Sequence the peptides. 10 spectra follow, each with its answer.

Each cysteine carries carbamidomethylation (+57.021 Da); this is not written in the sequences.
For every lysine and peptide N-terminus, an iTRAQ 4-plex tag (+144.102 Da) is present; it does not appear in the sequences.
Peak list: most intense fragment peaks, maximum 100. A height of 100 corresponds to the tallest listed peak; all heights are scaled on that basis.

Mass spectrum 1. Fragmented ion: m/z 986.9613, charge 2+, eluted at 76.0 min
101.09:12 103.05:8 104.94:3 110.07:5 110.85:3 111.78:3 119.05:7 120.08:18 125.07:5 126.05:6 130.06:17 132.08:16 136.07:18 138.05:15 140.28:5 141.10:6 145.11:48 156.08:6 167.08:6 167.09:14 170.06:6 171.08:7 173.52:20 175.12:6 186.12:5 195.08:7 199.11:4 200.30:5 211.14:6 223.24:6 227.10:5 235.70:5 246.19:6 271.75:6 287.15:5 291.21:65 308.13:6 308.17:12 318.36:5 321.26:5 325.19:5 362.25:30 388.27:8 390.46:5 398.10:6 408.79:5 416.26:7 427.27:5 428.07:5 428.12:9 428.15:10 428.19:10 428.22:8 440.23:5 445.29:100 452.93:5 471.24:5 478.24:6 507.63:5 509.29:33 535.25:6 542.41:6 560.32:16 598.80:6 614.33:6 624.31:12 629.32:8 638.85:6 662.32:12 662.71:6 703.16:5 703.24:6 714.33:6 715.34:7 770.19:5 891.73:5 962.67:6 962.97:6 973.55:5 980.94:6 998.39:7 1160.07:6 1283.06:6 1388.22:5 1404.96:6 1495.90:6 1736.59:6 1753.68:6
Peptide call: YYWGGQYTWDM[Oxidation]AK
Chance of being right: 0.99
From protein: Fibrinogen beta chain (FGB, P02675)
Marked peaks:
* 445.29 = y3-64
* 291.21 = y1
* 145.11 = whole tag
* 509.29 = y3
* 362.25 = y2
* 136.07 = immonium Y
* 560.32 = y4-64
* 308.17 = b1
* 624.31 = y4
* 629.32 = a3
* 714.33 = b4
* 471.24 = b2

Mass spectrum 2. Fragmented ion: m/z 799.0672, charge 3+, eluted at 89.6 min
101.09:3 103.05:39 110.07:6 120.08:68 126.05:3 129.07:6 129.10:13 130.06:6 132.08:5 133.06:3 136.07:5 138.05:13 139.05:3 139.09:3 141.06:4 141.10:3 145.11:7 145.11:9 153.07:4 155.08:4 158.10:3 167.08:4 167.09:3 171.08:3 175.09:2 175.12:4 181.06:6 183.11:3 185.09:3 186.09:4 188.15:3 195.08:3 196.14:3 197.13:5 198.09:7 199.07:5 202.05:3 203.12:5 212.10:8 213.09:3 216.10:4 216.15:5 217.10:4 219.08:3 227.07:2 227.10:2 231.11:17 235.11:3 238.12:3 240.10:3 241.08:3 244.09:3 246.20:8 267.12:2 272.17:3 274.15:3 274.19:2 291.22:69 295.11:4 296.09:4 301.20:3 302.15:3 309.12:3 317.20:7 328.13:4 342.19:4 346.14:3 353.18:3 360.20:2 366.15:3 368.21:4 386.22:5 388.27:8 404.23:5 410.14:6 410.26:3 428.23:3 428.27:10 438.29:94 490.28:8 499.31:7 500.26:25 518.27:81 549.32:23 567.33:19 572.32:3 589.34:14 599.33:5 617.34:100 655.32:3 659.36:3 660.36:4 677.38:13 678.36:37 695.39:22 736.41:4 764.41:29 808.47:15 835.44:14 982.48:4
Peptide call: ATSNVFAM[Oxidation]FDQSQIQEFK
Chance of being right: 0.99
Marked peaks:
* 617.34 = b5
* 438.29 = y2
* 518.27 = b4
* 291.22 = y1
* 120.08 = immonium F
* 678.36 = y4-17
* 764.41 = b6
* 500.26 = b4-18
* 549.32 = y3-18
* 695.39 = y4
* 567.33 = y3
* 808.47 = y5
* 589.34 = a5
* 835.44 = b7
* 677.38 = y4-18
* 490.28 = a4
* 317.20 = b2
* 198.09 = int QS-18
* 410.14 = int M[Oxidation]FD
* 216.15 = b1
* 386.22 = b3-18
* 599.33 = b5-18
* 404.23 = b3
* 736.41 = a6
* 982.48 = b8
* 216.10 = int QS
* 244.09 = int DQ
* 188.15 = a1
* 219.08 = int AM[Oxidation]
* 274.19 = y1-17

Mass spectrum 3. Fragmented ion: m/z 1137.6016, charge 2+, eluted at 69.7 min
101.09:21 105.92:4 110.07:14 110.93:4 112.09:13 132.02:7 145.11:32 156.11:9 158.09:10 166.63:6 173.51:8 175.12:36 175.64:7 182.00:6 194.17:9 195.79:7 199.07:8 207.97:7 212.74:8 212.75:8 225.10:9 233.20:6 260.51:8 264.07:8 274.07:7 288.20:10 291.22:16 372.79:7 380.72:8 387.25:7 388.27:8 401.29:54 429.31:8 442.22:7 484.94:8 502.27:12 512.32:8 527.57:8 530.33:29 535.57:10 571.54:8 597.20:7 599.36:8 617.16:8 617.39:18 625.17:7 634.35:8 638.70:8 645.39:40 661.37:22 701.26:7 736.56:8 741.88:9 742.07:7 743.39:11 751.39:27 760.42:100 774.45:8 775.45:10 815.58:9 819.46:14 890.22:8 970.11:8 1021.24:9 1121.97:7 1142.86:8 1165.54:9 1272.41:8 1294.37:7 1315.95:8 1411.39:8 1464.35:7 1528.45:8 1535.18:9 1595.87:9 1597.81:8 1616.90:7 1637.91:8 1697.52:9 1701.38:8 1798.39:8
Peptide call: NNKDSHSLTTNIMEILR
Chance of being right: 0.99
From protein: Fibrinogen alpha chain (FGA, P02671)
Marked peaks:
* 760.42 = b4
* 401.29 = y3
* 645.39 = b3
* 175.12 = y1
* 145.11 = whole tag
* 530.33 = y4
* 661.37 = y5
* 617.39 = a3
* 110.07 = immonium H
* 112.09 = immonium R-17
* 502.27 = int NKD
* 743.39 = b4-17
* 288.20 = y2
* 158.09 = y1-17
* 741.88 = b11-18^2
* 774.45 = y6
* 512.32 = y4-18

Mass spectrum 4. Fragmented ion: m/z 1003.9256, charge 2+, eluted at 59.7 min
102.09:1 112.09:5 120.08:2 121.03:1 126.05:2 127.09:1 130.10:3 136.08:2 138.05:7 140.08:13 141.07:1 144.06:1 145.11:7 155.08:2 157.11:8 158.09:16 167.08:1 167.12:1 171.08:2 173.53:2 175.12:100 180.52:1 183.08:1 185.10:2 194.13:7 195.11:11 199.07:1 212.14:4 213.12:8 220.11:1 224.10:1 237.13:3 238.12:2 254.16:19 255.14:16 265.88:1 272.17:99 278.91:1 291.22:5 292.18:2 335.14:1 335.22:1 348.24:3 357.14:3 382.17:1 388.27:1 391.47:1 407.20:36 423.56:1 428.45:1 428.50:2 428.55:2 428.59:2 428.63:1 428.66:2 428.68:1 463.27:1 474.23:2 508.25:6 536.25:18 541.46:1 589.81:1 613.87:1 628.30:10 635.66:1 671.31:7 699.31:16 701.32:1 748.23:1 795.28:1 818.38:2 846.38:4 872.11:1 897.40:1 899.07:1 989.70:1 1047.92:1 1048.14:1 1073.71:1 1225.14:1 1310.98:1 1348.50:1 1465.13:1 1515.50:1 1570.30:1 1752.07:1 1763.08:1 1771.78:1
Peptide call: FDEYFSQSCAPGSDPR
Chance of being right: 0.90
From protein: Lactotransferrin (LTF, P02788)
Marked peaks:
* 175.12 = y1
* 272.17 = y2
* 407.20 = b2
* 254.16 = y2-18
* 536.25 = b3
* 699.31 = b4
* 255.14 = y2-17
* 158.09 = y1-17
* 628.30 = y6
* 157.11 = y1-18
* 671.31 = a4
* 145.11 = whole tag
* 508.25 = a3
* 112.09 = immonium R-17
* 846.38 = b5
* 357.14 = int PGSD
* 292.18 = b1
* 136.08 = immonium Y
* 474.23 = y4
* 818.38 = a5
* 120.08 = immonium F
* 155.08 = int PG
* 127.09 = int PG-28

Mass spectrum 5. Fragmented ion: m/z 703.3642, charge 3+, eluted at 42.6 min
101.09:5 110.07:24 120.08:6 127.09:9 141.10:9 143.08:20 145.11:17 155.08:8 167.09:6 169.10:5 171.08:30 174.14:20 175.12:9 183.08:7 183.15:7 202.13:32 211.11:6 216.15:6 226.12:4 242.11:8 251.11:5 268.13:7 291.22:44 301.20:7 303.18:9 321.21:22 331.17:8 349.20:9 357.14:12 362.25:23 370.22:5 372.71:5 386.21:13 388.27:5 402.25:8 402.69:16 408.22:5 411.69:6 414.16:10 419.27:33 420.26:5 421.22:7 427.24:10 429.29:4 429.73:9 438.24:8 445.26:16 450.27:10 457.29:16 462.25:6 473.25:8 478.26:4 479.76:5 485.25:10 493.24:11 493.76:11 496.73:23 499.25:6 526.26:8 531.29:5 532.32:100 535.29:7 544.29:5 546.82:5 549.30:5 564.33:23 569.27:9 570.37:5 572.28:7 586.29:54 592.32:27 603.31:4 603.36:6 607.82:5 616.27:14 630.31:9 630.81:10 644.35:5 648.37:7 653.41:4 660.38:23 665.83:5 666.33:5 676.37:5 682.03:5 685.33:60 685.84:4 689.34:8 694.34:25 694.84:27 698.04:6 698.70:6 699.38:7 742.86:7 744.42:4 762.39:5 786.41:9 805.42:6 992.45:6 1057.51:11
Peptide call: RGSIGENQVEVM[Oxidation]VEEK
Chance of being right: 0.90
From protein: Caldesmon (CALD1, Q05682)
Marked peaks:
* 291.22 = y1
* 145.11 = whole tag
* 493.76 = b8^2
* 485.25 = b8-17^2
* 429.73 = b7^2
* 402.25 = y2-18
* 648.37 = y4
* 421.22 = b7-17^2
* 549.30 = y3
* 372.71 = b6^2
* 531.29 = y3-18
* 420.26 = y2
* 607.82 = b10^2
* 682.03 = parent-64^3
* 603.31 = y15^3
* 744.42 = b6

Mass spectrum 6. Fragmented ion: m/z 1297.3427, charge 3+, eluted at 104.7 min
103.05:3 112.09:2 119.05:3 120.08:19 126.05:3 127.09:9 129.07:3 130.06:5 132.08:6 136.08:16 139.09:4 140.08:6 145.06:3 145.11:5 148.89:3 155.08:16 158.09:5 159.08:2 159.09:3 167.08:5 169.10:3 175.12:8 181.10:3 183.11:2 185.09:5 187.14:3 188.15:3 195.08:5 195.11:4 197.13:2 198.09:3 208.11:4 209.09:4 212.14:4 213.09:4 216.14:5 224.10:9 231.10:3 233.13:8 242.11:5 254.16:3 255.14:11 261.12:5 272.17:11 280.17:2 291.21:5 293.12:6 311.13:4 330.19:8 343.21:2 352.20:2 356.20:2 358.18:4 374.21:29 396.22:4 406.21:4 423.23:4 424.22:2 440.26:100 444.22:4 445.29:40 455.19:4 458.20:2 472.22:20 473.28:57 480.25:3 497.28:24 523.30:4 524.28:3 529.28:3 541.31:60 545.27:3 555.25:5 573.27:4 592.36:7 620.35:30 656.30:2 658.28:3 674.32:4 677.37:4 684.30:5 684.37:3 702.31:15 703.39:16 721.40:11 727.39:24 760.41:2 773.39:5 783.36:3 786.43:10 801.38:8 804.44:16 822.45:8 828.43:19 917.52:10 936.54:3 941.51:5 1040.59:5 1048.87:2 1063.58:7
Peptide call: ATGVFTTLQPGSSIPPYNTEVTETTIVITWTPAPR
Chance of being right: 0.90
From protein: Fibronectin (FN1, P02751)
Marked peaks:
* 440.26 = y4
* 541.31 = y5
* 473.28 = b4
* 445.29 = a4
* 620.35 = b5
* 374.21 = b3
* 727.39 = y6
* 472.22 = int PPYN
* 120.08 = immonium F
* 828.43 = y7
* 136.08 = immonium Y
* 804.44 = b7-18
* 155.08 = int PG
* 703.39 = b6-18
* 702.31 = int PPYNTE
* 721.40 = b6
* 272.17 = y2
* 255.14 = y2-17
* 917.52 = b8-18
* 127.09 = int PG-28
* 224.10 = int PGS-18
* 175.12 = y1
* 822.45 = b7
* 233.13 = int PY-28
* 1063.58 = b9
* 592.36 = a5
* 261.12 = int PY
* 145.11 = whole tag
* 242.11 = int PGS
* 216.14 = b1
* 158.09 = y1-17
* 941.51 = y8
* 1040.59 = y9
* 358.18 = int PPY
* 406.21 = y7-17^2
* 423.23 = y4-17
* 573.27 = int PPYNT
* 523.30 = y5-18
* 195.11 = int PP
* 396.22 = int LQPG
* 213.09 = int TE-18
* 231.10 = int TE
* 254.16 = y2-18
* 159.09 = immonium W
* 145.06 = int GS
* 524.28 = y5-17
* 169.10 = int PA
* 188.15 = a1
* 356.20 = b3-18
* 343.21 = y3
* 112.09 = immonium R-17
* 159.08 = int TG

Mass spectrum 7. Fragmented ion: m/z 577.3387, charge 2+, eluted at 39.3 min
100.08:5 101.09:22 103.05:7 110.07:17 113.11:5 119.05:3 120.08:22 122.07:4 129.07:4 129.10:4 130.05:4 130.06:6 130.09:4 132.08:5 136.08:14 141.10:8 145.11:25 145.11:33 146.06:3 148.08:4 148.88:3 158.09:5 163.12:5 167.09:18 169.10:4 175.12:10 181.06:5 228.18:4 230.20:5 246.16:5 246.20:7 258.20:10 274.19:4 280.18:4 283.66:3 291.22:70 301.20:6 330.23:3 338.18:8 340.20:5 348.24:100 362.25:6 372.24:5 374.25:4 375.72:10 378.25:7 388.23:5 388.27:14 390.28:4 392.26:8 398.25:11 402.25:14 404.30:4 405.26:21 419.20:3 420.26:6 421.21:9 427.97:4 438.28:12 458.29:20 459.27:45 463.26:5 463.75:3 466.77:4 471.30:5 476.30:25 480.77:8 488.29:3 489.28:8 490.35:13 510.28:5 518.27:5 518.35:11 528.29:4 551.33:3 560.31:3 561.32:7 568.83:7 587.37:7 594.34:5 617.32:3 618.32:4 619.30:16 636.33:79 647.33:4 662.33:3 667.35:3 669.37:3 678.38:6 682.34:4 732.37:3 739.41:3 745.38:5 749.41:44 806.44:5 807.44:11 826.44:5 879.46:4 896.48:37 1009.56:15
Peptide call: IFLCQGK
Chance of being right: 0.99
From protein: Cell surface glycoprotein MUC18 (MCAM, P43121)
Marked peaks:
* 348.24 = y2
* 636.33 = y4
* 291.22 = y1
* 459.27 = y3-17
* 749.41 = y5
* 896.48 = y6
* 476.30 = y3
* 120.08 = immonium F
* 405.26 = b2
* 458.29 = y3-18
* 619.30 = y4-17
* 490.35 = a3
* 518.35 = b3
* 258.20 = b1
* 568.83 = parent-17^2
* 678.38 = b4
* 230.20 = a1
* 806.44 = b5
* 274.19 = y1-17
* 879.46 = y6-17
* 330.23 = y2-18

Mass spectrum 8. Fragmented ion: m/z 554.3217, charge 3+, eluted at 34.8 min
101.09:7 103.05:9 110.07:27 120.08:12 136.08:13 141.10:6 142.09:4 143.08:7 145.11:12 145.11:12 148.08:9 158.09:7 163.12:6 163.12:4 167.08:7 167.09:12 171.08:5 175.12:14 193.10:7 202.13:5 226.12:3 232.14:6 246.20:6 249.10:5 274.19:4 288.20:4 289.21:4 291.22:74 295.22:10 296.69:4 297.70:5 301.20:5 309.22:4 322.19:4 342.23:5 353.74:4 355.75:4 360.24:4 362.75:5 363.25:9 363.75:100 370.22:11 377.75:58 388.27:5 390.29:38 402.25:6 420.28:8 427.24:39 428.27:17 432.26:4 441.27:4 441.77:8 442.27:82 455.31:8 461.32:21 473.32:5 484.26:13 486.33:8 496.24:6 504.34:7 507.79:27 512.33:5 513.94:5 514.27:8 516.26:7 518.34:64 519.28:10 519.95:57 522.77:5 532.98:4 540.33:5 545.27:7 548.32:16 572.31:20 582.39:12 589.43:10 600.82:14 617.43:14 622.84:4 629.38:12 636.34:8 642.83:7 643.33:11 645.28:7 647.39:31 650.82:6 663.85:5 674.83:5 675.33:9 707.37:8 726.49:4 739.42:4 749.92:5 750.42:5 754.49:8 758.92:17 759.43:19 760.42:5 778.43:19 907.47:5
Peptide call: SKLHEMEGAVK
Chance of being right: 0.99
From protein: Myosin-11 (MYH11, P35749)
Marked peaks:
* 442.27 = b5^2
* 291.22 = y1
* 518.34 = y4
* 377.75 = b4^2
* 390.29 = y2
* 647.39 = y5
* 507.79 = b6^2
* 110.07 = immonium H
* 461.32 = y3
* 572.31 = b7^2
* 778.43 = y6
* 548.32 = parent-18^3
* 617.43 = b3
* 600.82 = b8^2
* 629.38 = y5-18
* 589.43 = a3
* 754.49 = b4
* 636.34 = b9^2
* 486.33 = b2-18
* 504.34 = b2
* 232.14 = b1
* 760.42 = y6-18
* 907.47 = y7
* 522.77 = y8^2
* 309.22 = b3^2
* 726.49 = a4
* 274.19 = y1-17

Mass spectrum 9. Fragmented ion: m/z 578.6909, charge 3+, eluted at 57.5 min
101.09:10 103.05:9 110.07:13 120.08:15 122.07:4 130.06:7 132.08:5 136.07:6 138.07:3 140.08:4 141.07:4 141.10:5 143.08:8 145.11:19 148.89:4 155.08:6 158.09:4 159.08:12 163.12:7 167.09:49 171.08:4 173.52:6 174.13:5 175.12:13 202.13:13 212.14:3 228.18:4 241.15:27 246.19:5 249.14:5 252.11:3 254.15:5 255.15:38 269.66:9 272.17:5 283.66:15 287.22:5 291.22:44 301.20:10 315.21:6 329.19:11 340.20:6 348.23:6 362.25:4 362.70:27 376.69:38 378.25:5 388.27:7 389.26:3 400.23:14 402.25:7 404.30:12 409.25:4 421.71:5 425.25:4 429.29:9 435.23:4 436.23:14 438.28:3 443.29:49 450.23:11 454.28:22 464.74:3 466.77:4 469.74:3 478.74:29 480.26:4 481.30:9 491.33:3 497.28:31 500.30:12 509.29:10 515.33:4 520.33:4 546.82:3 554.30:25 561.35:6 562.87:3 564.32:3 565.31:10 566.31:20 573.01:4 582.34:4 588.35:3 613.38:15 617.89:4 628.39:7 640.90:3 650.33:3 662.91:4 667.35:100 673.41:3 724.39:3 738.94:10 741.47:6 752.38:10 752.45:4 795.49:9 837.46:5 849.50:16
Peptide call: LNQLKPGLQYK
Chance of being right: 0.99
From protein: Interleukin enhancer-binding factor 3 (ILF3, Q12906)
Marked peaks:
* 443.29 = b5^2
* 291.22 = y1
* 454.28 = y2
* 145.11 = whole tag
* 849.50 = y6
* 613.38 = b4
* 500.30 = b3
* 738.94 = y10^2
* 565.31 = y3-17
* 628.39 = int NQLK
* 561.35 = y7^2
* 136.07 = immonium Y
* 520.33 = b7^2
* 752.45 = y5
* 425.25 = y6^2
* 617.89 = y8^2
* 582.34 = y3
* 573.01 = parent-17^3
* 640.90 = b9^2
* 673.41 = y9-17^2

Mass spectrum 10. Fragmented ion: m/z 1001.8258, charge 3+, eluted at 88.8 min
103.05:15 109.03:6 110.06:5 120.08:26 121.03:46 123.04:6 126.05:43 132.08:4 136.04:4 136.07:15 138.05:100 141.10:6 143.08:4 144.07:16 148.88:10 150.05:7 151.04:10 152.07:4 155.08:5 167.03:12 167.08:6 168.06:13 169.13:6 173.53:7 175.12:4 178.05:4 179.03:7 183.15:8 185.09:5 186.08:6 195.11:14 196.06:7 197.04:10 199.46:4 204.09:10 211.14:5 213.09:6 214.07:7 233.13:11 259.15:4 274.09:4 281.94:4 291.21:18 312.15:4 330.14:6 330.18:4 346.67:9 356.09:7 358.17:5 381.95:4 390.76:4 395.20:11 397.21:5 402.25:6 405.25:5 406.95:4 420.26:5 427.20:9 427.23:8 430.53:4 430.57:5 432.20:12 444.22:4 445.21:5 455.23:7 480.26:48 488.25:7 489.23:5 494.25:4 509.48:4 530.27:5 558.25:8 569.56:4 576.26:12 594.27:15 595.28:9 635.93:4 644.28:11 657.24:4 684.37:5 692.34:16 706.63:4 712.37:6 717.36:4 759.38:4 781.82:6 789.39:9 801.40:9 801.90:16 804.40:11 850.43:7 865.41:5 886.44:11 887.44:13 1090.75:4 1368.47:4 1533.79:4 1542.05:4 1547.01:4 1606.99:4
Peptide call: NM[Oxidation]TSPIADFPAPPPYSAVTPPPDAFSR
Chance of being right: 0.90
From protein: Synaptopodin-2 (SYNPO2, Q9UMS6)
Marked peaks:
* 480.26 = y4
* 120.08 = immonium F
* 801.90 = y15^2 isotope
* 692.34 = y6
* 594.27 = b4
* 136.07 = immonium Y
* 576.26 = b4-18
* 804.40 = b6
* 886.44 = y8
* 395.20 = y7^2
* 346.67 = y6^2
* 595.28 = y5
* 789.39 = y7
* 801.40 = y15^2
* 455.23 = int PPPY
* 530.27 = b4-64
* 358.17 = int PPY
* 397.21 = int PIAD
* 489.23 = b3-18
* 445.21 = int PPYS
* 494.25 = y9^2
* 175.12 = y1
* 259.15 = b1

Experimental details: The origin of the sample is Homo sapiens. Conditions of this sample: material: brain vessel tissue; groups in itraq mix: control and three intracranial aneurysm subgroups (pooled). The protein sample was treated with trypsin for digestion. MS instrument: LTQ Orbitrap | fragmentation: HCD.